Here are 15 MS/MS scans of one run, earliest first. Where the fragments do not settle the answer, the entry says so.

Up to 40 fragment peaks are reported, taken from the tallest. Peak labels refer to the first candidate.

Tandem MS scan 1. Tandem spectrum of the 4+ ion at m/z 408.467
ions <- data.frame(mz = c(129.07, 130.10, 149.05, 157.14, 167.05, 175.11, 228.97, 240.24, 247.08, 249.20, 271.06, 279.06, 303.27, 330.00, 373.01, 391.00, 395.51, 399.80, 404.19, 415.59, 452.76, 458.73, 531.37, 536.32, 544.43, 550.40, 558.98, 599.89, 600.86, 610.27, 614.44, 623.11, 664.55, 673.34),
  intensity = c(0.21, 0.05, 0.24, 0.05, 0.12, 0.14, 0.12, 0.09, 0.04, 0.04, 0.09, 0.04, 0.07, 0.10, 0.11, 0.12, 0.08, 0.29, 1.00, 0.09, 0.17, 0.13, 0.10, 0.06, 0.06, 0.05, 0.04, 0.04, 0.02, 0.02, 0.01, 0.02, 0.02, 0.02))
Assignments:
mz,ion
175.11,y1 +R
404.19,y3 +ND
373.01,y7²⁺
550.40,b11²⁺
157.14,y1-H2O
129.07,a1 or b2²⁺
Sequence: RVVCKNVSGGVQNDR
Est. probability: 0.90
Could also be: none found

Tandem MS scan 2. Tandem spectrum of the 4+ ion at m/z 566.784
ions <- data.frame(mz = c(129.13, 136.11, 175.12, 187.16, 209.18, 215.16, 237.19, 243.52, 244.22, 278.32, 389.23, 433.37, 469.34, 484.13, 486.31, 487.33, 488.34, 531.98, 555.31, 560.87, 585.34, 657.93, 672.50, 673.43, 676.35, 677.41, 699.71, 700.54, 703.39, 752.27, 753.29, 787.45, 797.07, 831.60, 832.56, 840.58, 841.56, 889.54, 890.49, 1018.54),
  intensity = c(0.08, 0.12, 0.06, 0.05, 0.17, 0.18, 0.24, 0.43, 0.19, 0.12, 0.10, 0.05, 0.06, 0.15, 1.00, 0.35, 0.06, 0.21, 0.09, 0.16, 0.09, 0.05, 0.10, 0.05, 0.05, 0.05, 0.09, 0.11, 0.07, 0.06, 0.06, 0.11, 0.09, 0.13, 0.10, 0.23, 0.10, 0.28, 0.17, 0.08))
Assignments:
mz,ion
175.12,y1 +R
389.23,y3 +IT
486.31,y4 +P
243.52,y4²⁺
672.50,y6 +SV
787.45,y7 +D
237.19,b2 +HV
657.93,b12²⁺
797.07,b14²⁺ +YD
531.98,b14³⁺
469.34,y4-NH3
209.18,a2
560.87,y15³⁺ or b15³⁺
585.34,b5 or y5
831.60,b15-H2O²⁺ or y15-H2O²⁺
840.58,y15²⁺ or b15²⁺
136.11,immonium Y
487.33,y4 13C
673.43,y6 13C
Sequence: HVYGKPASKENCYDSVPITR
Est. probability: 0.90
Could also be: none found
Protein match: Coronin-2A (Coro2a, Q8C0P5) | Protein positions: 14-33 | Species: Mus musculus

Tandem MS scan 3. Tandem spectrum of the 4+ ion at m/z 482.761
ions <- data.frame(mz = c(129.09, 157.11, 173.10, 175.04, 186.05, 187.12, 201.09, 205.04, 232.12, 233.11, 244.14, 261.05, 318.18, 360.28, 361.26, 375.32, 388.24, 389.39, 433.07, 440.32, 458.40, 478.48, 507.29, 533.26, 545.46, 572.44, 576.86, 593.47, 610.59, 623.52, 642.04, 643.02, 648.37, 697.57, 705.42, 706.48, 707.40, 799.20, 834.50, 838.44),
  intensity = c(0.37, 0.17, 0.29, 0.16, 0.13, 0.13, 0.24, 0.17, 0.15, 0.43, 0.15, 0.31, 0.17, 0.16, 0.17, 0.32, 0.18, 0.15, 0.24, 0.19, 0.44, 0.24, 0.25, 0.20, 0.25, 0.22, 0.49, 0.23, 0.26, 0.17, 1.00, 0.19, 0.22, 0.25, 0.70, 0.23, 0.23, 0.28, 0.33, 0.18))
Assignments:
mz,ion
175.04,y1 +R
232.12,y2 +G
360.28,y3 +K
507.29,y4 +F
707.40,y6 +SI
838.44,y7 +M
318.18,y8³⁺ +L
593.47,y10²⁺ +PH
642.04,y11²⁺ +P
799.20,y14²⁺ +GKE
533.26,y14³⁺
576.86,y15³⁺ +M
610.59,y16³⁺ +T
201.09,b2 +VT
157.11,y1-H2O
173.10,a2
478.48,precursor-H2O⁴⁺
Sequence: VTMGKEPPHLMSIFKGR
Est. probability: 0.99
Could also be: none found
Elemental formula: C86H142N24O22S2 | Protein match: Villin-1 (Vil1, Q62468) | Protein positions: 479-495 | Species: Mus musculus

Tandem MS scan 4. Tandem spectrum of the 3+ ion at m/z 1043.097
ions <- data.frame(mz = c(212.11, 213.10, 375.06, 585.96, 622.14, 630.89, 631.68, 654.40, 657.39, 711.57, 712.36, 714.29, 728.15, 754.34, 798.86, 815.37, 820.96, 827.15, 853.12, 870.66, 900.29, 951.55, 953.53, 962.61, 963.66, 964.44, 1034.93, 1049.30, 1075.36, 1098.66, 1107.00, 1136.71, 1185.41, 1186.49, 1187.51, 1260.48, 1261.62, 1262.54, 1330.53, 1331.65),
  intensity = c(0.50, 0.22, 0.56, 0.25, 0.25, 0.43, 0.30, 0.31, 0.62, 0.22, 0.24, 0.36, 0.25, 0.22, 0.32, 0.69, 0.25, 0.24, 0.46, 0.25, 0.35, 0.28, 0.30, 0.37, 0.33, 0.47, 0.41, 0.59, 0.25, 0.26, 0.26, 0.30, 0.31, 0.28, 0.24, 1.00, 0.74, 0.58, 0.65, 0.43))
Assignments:
mz,ion
657.39,y5
728.15,y6 +A
815.37,y7 +S
962.61,y8 +F
1049.30,y9 +S
1260.48,y11 +PN
712.36,y12²⁺ +Y
953.53,y25³⁺
1330.53,b13
714.29,b14²⁺ +P
853.12,b16²⁺ +NY
1185.41,b11-NH3
1186.49,b11-NH3 13C
1261.62,y11 13C
1331.65,b13 13C
Sequence: DGPM[+15.9949]CMHDNQGGAPNYYPNSFSAPEQQR
Est. probability: 0.45
Could also be: DGPMCM[+15.9949]HDNQGGAPNYYPNSFSAPEQQR (prob. 0.45)
Positional isomers that this scan does not fully resolve.
Protein match: Catalase (Cat, P24270) | Protein positions: 389-416 | Species: Mus musculus

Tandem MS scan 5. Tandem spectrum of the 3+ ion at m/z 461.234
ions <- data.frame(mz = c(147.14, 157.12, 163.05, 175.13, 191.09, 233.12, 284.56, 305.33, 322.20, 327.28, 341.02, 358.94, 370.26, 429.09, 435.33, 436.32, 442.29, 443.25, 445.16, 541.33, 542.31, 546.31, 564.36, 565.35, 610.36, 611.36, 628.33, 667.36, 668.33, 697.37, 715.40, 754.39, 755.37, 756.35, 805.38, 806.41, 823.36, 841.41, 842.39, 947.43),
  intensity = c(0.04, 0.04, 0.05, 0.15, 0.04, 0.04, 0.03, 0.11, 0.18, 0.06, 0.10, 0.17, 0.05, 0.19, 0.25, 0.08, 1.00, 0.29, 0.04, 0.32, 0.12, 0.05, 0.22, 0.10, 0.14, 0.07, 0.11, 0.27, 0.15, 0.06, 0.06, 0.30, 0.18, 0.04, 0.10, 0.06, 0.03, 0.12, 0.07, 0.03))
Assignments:
mz,ion
175.13,y1 +R
322.20,y2 +F
435.33,y3 +I
564.36,y4 +E
667.36,y5 +C
754.39,y6 +S
841.41,y7 +S
327.28,b3 +RGL
442.29,b4 +D
541.33,b5 +V
628.33,b6 +S
715.40,b7 +S
947.43,b9 +CE
157.12,y1-H2O
546.31,y4-H2O
823.36,y7-H2O
610.36,b6-H2O
697.37,b7-H2O
436.32,y3 13C
443.25,b4 13C
542.31,b5 13C
565.35,y4 13C
668.33,y5 13C
755.37,y6 13C
842.39,y7 13C
Sequence: RGLDVSSCEIFR
Est. probability: 0.90
Could also be: none found
Protein match: Coronin-2A (Coro2a, Q8C0P5) | Protein positions: 328-339 | Species: Mus musculus

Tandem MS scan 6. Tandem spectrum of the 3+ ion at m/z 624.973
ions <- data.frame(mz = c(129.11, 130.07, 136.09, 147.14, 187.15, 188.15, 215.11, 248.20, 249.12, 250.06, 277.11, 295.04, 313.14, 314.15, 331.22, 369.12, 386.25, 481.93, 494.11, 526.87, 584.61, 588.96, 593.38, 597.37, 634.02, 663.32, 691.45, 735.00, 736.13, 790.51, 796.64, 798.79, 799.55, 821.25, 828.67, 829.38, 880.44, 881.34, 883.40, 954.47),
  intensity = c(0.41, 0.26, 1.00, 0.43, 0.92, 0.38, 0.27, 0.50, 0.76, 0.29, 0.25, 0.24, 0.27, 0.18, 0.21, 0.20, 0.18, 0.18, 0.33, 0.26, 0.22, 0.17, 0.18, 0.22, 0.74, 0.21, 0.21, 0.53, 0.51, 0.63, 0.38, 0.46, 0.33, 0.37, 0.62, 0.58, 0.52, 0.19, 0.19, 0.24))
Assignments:
mz,ion
147.14,y1 +K
248.20,y2 +T
494.11,y4 +MD
883.40,y7 +FLE
954.47,y8 +A
634.02,y11²⁺ +PSK
691.45,y12²⁺ +D
735.00,y13²⁺ +S
798.79,y14²⁺ +Q
880.44,y15²⁺ +Y
277.11,b2 +LY
129.11,y1-H2O
249.12,a2
136.09,immonium Y
Sequence: LYQSDPSKAFLEMDTK
Est. probability: 0.99
Could also be: none found
Elemental formula: C83H129N19O28S | Protein match: Alpha-mannosidase 2 (Man2a1, P27046) | Protein positions: 612-627 | Species: Mus musculus

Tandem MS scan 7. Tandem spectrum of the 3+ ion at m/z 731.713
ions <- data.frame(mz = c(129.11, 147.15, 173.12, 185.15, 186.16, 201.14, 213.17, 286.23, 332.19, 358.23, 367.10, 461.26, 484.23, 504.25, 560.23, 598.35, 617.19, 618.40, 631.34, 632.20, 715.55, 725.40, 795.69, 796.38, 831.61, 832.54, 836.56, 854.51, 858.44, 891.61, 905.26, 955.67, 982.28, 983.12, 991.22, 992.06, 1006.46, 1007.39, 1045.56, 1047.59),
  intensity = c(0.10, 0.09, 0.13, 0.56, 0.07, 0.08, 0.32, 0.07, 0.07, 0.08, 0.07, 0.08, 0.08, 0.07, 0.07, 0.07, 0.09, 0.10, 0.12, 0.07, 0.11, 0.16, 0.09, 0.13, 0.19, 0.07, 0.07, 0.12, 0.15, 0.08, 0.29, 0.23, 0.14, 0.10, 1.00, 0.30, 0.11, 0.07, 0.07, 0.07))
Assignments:
mz,ion
147.15,y1 +K
332.19,y3 +NA
461.26,y4 +E
560.23,y5 +V
631.34,y6 +A
858.44,y8 +NL
796.38,y15²⁺
831.61,y16²⁺ +A
905.26,y17²⁺ +F
955.67,y18²⁺ +T
991.22,y19²⁺ +A
1047.59,y20²⁺ +I
213.17,b2 +VI
725.40,b14²⁺
129.11,y1-H2O
201.14,y2-NH3
185.15,a2
504.25,a5
Sequence: VIATFACSGEKEVNLAVENAK
Est. probability: 0.90
Could also be: none found
Protein match: 4-trimethylaminobutyraldehyde dehydrogenase (Aldh9a1, Q9JLJ2) | Protein positions: 39-59 | Species: Mus musculus

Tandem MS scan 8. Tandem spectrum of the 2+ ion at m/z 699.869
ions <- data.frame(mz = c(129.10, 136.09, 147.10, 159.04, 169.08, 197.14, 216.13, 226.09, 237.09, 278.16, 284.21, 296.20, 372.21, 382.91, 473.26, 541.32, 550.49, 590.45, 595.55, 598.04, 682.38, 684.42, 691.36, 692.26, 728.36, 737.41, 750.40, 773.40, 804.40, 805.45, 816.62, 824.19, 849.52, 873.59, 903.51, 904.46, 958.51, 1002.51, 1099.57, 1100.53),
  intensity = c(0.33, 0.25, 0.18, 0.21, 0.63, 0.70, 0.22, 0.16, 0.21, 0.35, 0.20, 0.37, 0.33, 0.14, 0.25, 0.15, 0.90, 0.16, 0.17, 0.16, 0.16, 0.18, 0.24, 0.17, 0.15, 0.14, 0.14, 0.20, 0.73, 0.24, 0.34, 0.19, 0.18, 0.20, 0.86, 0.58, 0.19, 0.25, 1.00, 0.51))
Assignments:
mz,ion
147.10,y1 +K
372.21,y3 +PQ
473.26,y4 +T
804.40,y7 +ICD
903.51,y8 +V
1002.51,y9 +V
1099.57,y10 +P
550.49,y10²⁺
129.10,y1-H2O
541.32,y10-H2O²⁺
598.04,y11-H2O²⁺
169.08,b2-H2O
159.04,a2
805.45,y7 13C
904.46,y8 13C
1100.53,y10 13C
Sequence: ADIPVVICDTPQK
Est. probability: 0.90
Could also be: none found
Protein match: Long-chain-fatty-acid--CoA ligase 5 (Acsl5, Q8JZR0) | Protein positions: 178-190 | Species: Mus musculus

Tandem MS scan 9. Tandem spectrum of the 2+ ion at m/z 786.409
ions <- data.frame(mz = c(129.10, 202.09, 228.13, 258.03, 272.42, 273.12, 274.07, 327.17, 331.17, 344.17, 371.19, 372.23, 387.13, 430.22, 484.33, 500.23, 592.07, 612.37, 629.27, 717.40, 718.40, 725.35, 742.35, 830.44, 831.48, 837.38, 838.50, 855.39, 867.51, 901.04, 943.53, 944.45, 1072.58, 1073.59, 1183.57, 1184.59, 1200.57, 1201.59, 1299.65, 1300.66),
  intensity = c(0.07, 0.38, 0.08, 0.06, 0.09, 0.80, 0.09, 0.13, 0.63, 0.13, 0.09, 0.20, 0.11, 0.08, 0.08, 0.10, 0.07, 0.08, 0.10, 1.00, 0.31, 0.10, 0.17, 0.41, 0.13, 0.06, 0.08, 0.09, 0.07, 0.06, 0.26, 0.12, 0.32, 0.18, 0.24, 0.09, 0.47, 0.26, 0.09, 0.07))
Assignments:
mz,ion
331.17,y3 +PSK
430.22,y4 +V
717.40,y7 +PSC
830.44,y8 +L
943.53,y9 +L
1072.58,y10 +E
1200.57,y11 +Q
1299.65,y12 +V
202.09,b2 +SN
273.12,b3 +A
372.23,b4 +V
500.23,b5 +Q
629.27,b6 +E
742.35,b7 +L
855.39,b8 +L
129.10,y1-H2O
1183.57,y11-NH3
592.07,y11-H2O²⁺
612.37,b6-NH3
725.35,b7-NH3
837.38,b8-H2O
838.50,b8-NH3
344.17,a4
718.40,y7 13C
831.48,y8 13C
944.45,y9 13C
1073.59,y10 13C
1184.59,y11-NH3 13C
1201.59,y11 13C
1300.66,y12 13C
Sequence: SNAVQELLPSCVPSK
Est. probability: 0.90
Could also be: none found
Protein match: Unconventional myosin-VIIb (Myo7b, Q99MZ6) | Protein positions: 1342-1356 | Species: Mus musculus

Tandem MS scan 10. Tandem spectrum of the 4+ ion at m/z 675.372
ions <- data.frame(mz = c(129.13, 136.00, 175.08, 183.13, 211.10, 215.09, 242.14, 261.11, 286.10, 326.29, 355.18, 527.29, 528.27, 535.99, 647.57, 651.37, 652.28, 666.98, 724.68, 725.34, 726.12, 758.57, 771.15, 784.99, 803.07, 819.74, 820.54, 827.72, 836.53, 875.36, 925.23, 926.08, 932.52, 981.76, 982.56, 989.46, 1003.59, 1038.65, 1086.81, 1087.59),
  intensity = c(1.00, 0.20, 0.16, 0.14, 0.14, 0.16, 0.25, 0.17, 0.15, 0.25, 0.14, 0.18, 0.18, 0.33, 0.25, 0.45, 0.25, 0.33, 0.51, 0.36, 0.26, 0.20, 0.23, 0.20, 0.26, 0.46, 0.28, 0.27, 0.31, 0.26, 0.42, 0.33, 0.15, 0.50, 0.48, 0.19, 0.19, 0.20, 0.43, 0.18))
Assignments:
mz,ion
175.08,y1 +R
651.37,y5
326.29,y5²⁺
836.53,y7 +NA
803.07,y14²⁺
535.99,y14³⁺
925.23,y16²⁺ +ED
981.76,y17²⁺ +L
1086.81,y19²⁺ +PL
242.14,b2 +IK
355.18,b3 +L
527.29,b5 +GD
875.36,b16²⁺
989.46,b18²⁺ +IN
286.10,y2-H2O
932.52,y8-NH3 or b17²⁺
652.28,y5 13C
Sequence: IKLGDPLLEDTRMGPLINAPHLER
Est. probability: 0.90
Could also be: none found
Elemental formula: C119H200N34O35S | Protein match: 4-trimethylaminobutyraldehyde dehydrogenase (Aldh9a1, Q9JLJ2) | Protein positions: 315-338 | Species: Mus musculus

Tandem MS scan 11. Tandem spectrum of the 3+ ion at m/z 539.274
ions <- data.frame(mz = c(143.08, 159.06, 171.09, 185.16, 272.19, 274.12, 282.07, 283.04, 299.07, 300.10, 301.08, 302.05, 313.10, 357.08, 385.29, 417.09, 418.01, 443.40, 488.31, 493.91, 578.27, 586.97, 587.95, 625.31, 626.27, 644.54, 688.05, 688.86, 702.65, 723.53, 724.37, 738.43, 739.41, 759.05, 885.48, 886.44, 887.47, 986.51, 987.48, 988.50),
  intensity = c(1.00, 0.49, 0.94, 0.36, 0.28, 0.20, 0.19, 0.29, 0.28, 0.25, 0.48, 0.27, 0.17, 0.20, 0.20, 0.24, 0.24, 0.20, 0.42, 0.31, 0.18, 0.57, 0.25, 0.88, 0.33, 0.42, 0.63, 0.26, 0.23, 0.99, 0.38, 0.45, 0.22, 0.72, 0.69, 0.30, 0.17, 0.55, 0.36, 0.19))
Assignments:
mz,ion
272.19,y2 +PR
385.29,y3 +L
488.31,y4 +C
625.31,y5 +H
313.10,y5²⁺
738.43,y6 +L
885.48,y7 +F
443.40,y7²⁺
986.51,y8 +T
493.91,y8²⁺
586.97,y9²⁺ +W
644.54,y10²⁺ +D
688.05,y11²⁺ +S
723.53,y12²⁺ +A
759.05,y13²⁺ +A
171.09,b2 +VA
357.08,b7-H2O²⁺
143.08,a2
578.27,y9-NH3²⁺ or y9-H2O²⁺
159.06,immonium W
626.27,y5 13C
739.41,y6 13C
886.44,y7 13C
987.48,y8 13C
Sequence: VAASDWTFLHCLPR
Est. probability: 0.90
Could also be: none found
Protein match: Ornithine transcarbamylase, mitochondrial (Otc, P11725) | Protein positions: 293-306 | Species: Mus musculus

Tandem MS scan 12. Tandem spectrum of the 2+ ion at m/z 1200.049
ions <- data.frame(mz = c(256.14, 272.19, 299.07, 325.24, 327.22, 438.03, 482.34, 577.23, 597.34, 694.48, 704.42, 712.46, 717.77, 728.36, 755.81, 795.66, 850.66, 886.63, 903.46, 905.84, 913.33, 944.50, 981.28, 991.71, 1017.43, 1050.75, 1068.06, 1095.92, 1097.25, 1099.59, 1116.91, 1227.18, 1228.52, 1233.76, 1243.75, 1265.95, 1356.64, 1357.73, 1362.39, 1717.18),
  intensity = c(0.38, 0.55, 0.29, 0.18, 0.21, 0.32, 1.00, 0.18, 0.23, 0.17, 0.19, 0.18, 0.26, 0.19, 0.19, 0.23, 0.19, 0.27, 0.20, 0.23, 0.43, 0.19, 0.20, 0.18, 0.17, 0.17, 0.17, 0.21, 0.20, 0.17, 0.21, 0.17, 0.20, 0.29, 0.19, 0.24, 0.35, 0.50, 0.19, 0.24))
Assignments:
mz,ion
272.19,y2 +PR
482.34,y4 +PI
913.33,y8
1099.59,y9 +W
1356.64,y11 +EQ
728.36,y12²⁺ +V
256.14,b3 +AAL
327.22,b4 +A
944.50,b10
597.34,y5 or b7
694.48,b8-H2O or y6-H2O
712.46,y6 or b8
Sequence: AALAQAADCEVEQWNSDDPIPR
Est. probability: 0.90
Could also be: none found
Protein match: Glyoxylate reductase/hydroxypyruvate reductase (Grhpr, Q91Z53) | Protein positions: 21-42 | Species: Mus musculus

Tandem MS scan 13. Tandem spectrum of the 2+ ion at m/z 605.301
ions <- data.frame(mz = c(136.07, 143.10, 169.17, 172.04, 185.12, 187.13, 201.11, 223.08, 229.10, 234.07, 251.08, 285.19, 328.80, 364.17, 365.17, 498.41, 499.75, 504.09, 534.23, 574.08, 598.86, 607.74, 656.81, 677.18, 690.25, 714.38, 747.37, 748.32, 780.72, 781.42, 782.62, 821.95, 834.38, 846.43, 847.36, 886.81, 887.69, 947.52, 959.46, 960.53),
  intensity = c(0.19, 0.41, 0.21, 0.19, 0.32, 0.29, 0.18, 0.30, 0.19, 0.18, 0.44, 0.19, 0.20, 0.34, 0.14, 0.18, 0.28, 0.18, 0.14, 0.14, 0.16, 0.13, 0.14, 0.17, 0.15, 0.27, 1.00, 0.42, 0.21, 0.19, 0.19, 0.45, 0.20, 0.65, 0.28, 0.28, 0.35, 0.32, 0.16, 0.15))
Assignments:
mz,ion
234.07,y2 +SK
504.09,y5 +NVG
690.25,y7 +AD
747.37,y8 +G
846.43,y9 +V
251.08,b2 +CF
364.17,b3 +I
223.08,a2
959.46,y10 or b10-NH3
748.32,y8 13C
847.36,y9 13C
Sequence: CFIVGADNVGSK
Est. probability: 0.90
Could also be: none found
Protein match: Large ribosomal subunit protein uL10 (Rplp0, P14869) | Protein positions: 27-38 | Species: Mus musculus

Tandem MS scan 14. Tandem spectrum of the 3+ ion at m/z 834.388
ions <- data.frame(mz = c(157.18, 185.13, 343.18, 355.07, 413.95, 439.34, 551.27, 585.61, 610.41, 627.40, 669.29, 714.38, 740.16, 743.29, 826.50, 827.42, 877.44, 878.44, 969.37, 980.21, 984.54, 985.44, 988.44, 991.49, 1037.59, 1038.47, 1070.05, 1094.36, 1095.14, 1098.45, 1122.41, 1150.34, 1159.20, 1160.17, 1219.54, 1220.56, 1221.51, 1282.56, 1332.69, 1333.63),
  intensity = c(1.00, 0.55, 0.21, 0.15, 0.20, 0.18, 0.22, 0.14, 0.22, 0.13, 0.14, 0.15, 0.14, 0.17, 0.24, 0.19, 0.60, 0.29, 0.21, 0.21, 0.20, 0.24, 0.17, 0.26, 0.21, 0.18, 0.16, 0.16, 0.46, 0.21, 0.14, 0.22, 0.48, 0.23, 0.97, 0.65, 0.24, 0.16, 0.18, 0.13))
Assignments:
mz,ion
551.27,y5
877.44,y8 +PND
439.34,y8²⁺
991.49,y9 +N
1122.41,y10 +M
1219.54,y11 +P
610.41,y11²⁺
1332.69,y12 +L
980.21,y18²⁺
1037.59,y19²⁺ +D
1094.36,y20²⁺ +N
1159.20,y21²⁺ +E
185.13,b2 +AL
1282.56,b12
714.38,y13-H2O²⁺
826.50,y15-H2O²⁺
157.18,a2
585.61,b11²⁺ or y16-H2O³⁺
878.44,y8 13C
1220.56,y11 13C
1333.63,y12 13C
Sequence: ALENDADCSHLLPMNPNDGSLFK
Est. probability: 0.90
Could also be: none found
Protein match: Plastin-1 (Pls1, Q3V0K9) | Protein positions: 135-157 | Species: Mus musculus

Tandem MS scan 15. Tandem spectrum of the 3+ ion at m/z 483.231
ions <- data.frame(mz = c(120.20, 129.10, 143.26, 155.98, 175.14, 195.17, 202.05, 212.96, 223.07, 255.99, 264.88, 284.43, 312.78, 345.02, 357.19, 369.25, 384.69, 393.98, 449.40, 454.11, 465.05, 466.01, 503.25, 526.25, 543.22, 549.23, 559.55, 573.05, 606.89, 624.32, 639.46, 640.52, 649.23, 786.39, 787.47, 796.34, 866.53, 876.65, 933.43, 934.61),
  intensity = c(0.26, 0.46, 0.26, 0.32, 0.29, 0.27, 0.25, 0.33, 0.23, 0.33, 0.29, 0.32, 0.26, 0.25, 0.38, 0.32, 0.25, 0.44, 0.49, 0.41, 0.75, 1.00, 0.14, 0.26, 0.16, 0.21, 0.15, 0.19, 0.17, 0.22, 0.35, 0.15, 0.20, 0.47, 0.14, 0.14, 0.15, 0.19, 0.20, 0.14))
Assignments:
mz,ion
175.14,y1 +R
526.25,y4 +DHV
639.46,y5 +L
786.39,y6 +F
393.98,y6²⁺
933.43,y7 +F
503.25,y8²⁺ +A
624.32,y10²⁺ +EN
384.69,y6-H2O²⁺
120.20,immonium F
640.52,y5 13C
787.47,y6 13C
934.61,y7 13C
Sequence: CPENAFFLDHVR
Est. probability: 0.90
Could also be: none found
Protein match: Unconventional myosin-Ic (Myo1c, Q9WTI7) | Protein positions: 802-813 | Species: Mus musculus

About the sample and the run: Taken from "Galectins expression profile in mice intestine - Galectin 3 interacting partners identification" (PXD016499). Taxonomy: Mus musculus. Peptides were generated by digestion with trypsin. The peptide ions were fragmented by HCD. Fragment m/z values are accurate only to about 0.5.